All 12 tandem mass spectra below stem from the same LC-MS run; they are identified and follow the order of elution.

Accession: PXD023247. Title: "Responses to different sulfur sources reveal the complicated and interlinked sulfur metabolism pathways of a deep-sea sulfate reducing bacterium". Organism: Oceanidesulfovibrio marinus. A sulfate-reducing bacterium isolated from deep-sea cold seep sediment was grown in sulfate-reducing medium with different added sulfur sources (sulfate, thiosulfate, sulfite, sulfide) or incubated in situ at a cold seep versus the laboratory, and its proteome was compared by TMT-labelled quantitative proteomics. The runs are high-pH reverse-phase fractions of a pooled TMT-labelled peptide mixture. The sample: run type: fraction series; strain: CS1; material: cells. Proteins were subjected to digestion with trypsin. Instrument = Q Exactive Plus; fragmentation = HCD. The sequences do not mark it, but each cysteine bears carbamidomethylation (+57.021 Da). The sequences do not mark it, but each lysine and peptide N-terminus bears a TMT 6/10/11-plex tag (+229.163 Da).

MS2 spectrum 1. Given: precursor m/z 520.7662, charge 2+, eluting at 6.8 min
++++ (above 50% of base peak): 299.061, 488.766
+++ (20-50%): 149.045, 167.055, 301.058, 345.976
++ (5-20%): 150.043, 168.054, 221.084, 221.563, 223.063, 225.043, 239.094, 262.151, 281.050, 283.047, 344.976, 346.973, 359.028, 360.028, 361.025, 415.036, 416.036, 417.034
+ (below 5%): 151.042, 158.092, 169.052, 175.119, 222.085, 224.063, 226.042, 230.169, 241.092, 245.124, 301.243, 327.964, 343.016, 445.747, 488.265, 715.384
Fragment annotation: 158.092 (y1-NH3); 175.119 (y1); 230.169 (intact tag); 245.124 (y2-NH3); 262.151 (y2); 301.243 (a1); 488.766 (parent-CH4SO(2+)); 715.384 (b5-CH4SO)
Potential peptides:
* VSSM(+15.99)ESR (probable)

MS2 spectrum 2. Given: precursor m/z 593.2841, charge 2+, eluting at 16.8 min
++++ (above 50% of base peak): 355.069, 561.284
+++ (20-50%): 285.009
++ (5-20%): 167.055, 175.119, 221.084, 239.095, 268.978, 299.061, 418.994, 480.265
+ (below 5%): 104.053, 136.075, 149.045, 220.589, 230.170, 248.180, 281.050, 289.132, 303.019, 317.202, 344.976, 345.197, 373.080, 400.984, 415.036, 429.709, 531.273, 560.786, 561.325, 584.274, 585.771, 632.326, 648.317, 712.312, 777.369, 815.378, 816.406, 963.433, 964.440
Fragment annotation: 104.053 (immonium M); 136.075 (immonium Y); 175.119 (y1); 230.170 (intact tag); 289.132 (y2-NH3); 317.202 (a1); 345.197 (b1); 480.265 (a2); 531.273 (y5); 561.284 (parent-CH4SO(2+)); 584.274 (parent-H2O(2+)); 648.317 (b4-CH4SO); 712.312 (b4); 777.369 (y7-CH4SO); 816.406 (b6-CH4SO)
Potential peptides:
* DYM(+15.99)GPAMR (probable)

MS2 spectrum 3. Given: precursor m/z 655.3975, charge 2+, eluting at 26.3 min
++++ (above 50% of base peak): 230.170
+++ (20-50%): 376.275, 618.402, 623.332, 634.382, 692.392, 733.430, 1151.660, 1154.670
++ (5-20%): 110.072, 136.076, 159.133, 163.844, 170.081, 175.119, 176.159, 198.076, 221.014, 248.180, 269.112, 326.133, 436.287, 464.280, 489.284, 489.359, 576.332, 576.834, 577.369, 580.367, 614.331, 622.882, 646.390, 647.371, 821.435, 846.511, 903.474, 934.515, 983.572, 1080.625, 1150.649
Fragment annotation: 110.072 (immonium H); 230.170 (intact tag); 376.275 (y1); 436.287 (a2); 464.280 (b2); 489.359 (y2); 577.369 (b3); 618.402 (y3); 646.390 (parent-H2O(2+)); 692.392 (b4); 733.430 (y4); 821.435 (b5); 846.511 (y5); 934.515 (b6); 983.572 (y6)
Potential peptides:
* PHLDELK (secure)

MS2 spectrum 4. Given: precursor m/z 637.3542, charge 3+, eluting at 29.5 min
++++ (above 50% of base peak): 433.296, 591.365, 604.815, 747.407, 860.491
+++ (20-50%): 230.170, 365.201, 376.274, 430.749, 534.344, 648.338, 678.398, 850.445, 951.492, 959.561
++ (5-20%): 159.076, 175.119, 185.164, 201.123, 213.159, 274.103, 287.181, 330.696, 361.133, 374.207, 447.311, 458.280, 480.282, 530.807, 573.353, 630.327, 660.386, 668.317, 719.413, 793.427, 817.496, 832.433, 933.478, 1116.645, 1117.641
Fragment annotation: 159.076 (TG internal); 185.164 (VL-CO internal); 201.123 (TV internal); 213.159 (VL internal); 230.170 (intact tag); 274.103 (TGD internal); 287.181 (y4-H2O(2+)); 330.696 (y5-H2O(2+)); 361.133 (TGDS internal); 376.274 (y1); 433.296 (y2); 534.344 (y3); 573.353 (y4-H2O); 591.365 (y4); 630.327 (b4-H2O); 648.338 (b4); 660.386 (y5-H2O); 678.398 (y5); 719.413 (a5); 747.407 (b5); 793.427 (y6); 832.433 (y7-H2O); 850.445 (y7); 860.491 (b6); 933.478 (y8-H2O); 951.492 (y8); 959.561 (b7)
Potential peptides:
* TDTTVLVTGDSGTGK (secure)

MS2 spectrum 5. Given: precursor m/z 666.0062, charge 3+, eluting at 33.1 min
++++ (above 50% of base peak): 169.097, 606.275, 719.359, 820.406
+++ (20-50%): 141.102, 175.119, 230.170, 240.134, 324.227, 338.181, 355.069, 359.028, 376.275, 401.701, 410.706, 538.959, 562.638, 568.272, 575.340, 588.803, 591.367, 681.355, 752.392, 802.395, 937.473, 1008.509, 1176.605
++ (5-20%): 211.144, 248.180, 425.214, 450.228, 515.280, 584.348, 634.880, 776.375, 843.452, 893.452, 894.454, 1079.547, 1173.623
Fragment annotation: 141.102 (PA-CO internal); 169.097 (PA internal); 175.119 (y1); 230.170 (intact tag); 240.134 (PAA internal); 338.181 (y2); 425.214 (PAAGQ internal); 568.272 (y4); 588.803 (y11(2+)); 606.275 (b3); 681.355 (y5); 719.359 (b4); 752.392 (y6); 802.395 (b5-H2O); 820.406 (b5); 937.473 (y8); 1008.509 (y9); 1079.547 (y10); 1176.605 (y11)
Potential peptides:
* SCELTPAAGQALTEYR (secure)

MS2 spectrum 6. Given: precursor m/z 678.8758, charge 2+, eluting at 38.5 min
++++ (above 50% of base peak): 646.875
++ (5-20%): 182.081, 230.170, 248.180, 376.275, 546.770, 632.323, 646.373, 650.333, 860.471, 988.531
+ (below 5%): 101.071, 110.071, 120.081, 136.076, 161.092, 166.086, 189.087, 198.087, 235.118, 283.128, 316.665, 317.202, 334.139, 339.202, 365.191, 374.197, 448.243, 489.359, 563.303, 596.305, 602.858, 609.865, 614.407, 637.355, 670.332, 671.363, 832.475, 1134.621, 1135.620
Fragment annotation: 230.170 (intact tag); 317.202 (b1); 376.275 (y1); 448.243 (b2); 489.359 (y2); 646.875 (parent-CH4SO(2+))
Potential peptides:
* SMM(+15.99)SWLK (probable)

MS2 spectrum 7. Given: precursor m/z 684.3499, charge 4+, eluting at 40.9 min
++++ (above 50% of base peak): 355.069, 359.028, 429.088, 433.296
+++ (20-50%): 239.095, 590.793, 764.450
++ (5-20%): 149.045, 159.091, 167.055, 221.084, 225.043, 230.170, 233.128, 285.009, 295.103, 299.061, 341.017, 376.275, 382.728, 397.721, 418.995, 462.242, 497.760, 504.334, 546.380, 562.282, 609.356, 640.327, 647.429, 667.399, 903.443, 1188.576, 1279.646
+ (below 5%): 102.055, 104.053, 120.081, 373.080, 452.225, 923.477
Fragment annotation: 102.055 (immonium E); 104.053 (immonium M); 159.091 (immonium W); 230.170 (intact tag); 376.275 (y1); 397.721 (b5(2+)); 433.296 (y2); 462.242 (b6(2+)); 497.760 (b7(2+)); 546.380 (y3); 562.282 (b8(2+)); 590.793 (b9(2+)); 609.356 (b3); 640.327 (b10(2+)); 647.429 (y4); 923.477 (b6); 1279.646 (b10)
Potential peptides:
* HLEANEAEGVWSESMSTTLGK (secure)

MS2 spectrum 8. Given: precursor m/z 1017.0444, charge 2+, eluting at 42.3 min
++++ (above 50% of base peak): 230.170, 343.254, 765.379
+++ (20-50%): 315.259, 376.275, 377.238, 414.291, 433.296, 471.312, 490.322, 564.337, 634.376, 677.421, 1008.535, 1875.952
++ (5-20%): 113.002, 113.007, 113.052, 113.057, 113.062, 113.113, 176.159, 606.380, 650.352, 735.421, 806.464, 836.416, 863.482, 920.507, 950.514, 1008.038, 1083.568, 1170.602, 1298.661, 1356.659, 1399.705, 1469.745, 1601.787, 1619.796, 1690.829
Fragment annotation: 230.170 (intact tag); 315.259 (a1); 343.254 (b1); 376.275 (y1); 414.291 (b2); 433.296 (y2); 471.312 (b3); 564.337 (y3); 606.380 (a4); 634.376 (b4); 677.421 (y4); 735.421 (b5); 806.464 (y5); 863.482 (b6); 920.507 (y6); 950.514 (b7); 1008.038 (parent-H2O(2+)); 1008.535 (parent-NH3(2+)); 1083.568 (y7); 1170.602 (y8); 1298.661 (y9); 1356.659 (b10); 1399.705 (y10); 1469.745 (b11); 1601.787 (y12-H2O); 1619.796 (y12); 1690.829 (y13)
Potential peptides:
* IAGYTQSYNELMGK (secure)

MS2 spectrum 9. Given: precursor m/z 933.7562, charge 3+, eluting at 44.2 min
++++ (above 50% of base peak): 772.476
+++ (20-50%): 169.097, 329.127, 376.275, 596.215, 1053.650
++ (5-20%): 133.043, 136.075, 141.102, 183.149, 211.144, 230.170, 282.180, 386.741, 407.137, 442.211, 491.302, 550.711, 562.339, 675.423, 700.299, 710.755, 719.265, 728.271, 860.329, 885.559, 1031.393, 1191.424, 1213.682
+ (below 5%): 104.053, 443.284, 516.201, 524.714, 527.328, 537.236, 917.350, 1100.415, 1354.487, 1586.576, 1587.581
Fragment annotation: 104.053 (immonium M); 133.043 (immonium C(cam)); 136.075 (immonium Y); 141.102 (PA-CO internal); 169.097 (PA internal); 183.149 (LP-CO internal); 211.144 (LP internal); 230.170 (intact tag); 282.180 (PAL internal); 329.127 (CPA internal); 376.275 (y1); 386.741 (y5(2+)); 442.211 (CPAL internal); 443.284 (y6(2+)); 491.302 (y2); 527.328 (y8(2+)); 537.236 (b2); 562.339 (y3); 675.423 (y4); 700.299 (b3); 772.476 (y5); 860.329 (b4); 885.559 (y6); 917.350 (b5); 1031.393 (b6); 1053.650 (y8); 1191.424 (b7); 1213.682 (y9); 1354.487 (b8); 1586.576 (b10); 1587.581 (b10 isotope)
Potential peptides:
* CM(+15.99)YCGNCYTMCPALPLADK (secure)

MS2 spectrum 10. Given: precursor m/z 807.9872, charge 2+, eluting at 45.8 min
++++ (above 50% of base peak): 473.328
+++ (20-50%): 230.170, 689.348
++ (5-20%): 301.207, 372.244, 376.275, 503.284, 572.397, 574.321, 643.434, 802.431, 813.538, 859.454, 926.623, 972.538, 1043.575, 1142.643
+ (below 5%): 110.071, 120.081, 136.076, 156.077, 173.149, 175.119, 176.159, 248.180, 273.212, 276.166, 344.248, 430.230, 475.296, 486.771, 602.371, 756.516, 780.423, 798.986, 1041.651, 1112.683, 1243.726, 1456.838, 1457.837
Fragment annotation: 230.170 (intact tag); 273.212 (a1); 301.207 (b1); 344.248 (a2); 372.244 (b2); 376.275 (y1); 473.328 (y2); 503.284 (b3); 572.397 (y3); 574.321 (b4); 643.434 (y4); 689.348 (b5); 756.516 (y5); 798.986 (parent-H2O(2+)); 802.431 (b6); 813.538 (y6); 859.454 (b7); 926.623 (y7); 972.538 (b8); 1041.651 (y8); 1043.575 (b9); 1112.683 (y9); 1142.643 (b10); 1243.726 (y10)
Potential peptides:
* AAMADIGLAVPK (secure)

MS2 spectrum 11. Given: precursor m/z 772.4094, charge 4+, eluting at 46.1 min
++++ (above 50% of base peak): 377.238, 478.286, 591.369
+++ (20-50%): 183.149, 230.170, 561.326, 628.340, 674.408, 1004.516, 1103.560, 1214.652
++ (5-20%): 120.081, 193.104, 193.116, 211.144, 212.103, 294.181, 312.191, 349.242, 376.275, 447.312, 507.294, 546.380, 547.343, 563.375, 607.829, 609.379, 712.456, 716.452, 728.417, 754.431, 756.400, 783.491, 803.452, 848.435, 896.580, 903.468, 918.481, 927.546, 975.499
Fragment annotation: 120.081 (immonium F); 230.170 (intact tag); 376.275 (y1); 447.312 (y2); 712.456 (b5); 716.452 (y5); 783.491 (b6); 896.580 (b7); 927.546 (y7)
Potential peptides:
* AQAVIAIGNCACFGGVQAAAPNPTAAK (probable)
Apparently also in the isolation window: TMVLEDGQPITFQPEGGIR, charge 3, m/z 773.07; its peaks: 561.326 (b3); 628.340 (y6); 674.408 (b4); 756.400 (y7); 803.452 (b5); 903.468 (y8); 918.481 (b6); 975.499 (b7); 1004.516 (y9); 1103.560 (b8); 1214.652 (y11)

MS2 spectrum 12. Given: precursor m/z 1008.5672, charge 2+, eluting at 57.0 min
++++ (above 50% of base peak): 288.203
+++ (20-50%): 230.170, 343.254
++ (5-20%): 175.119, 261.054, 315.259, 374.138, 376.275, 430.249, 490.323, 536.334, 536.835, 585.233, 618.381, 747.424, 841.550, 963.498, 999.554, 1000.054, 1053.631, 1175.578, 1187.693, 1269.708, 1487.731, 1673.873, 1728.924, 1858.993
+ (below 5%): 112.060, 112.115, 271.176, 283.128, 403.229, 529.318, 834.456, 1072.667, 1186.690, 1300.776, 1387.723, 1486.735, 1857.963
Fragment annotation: 175.119 (y1); 230.170 (intact tag); 271.176 (y2-NH3); 288.203 (y2); 315.259 (a1); 343.254 (b1); 403.229 (y3); 490.323 (b2); 618.381 (b3); 747.424 (b4); 834.456 (b5); 841.550 (y7); 963.498 (b6); 999.554 (parent-H2O(2+)); 1000.054 (parent-NH3(2+)); 1053.631 (y9); 1175.578 (b8); 1269.708 (y11); 1387.723 (b10); 1673.873 (y14); 1728.924 (b13)
Potential peptides:
* LFQESEPDIVLLDLR (secure)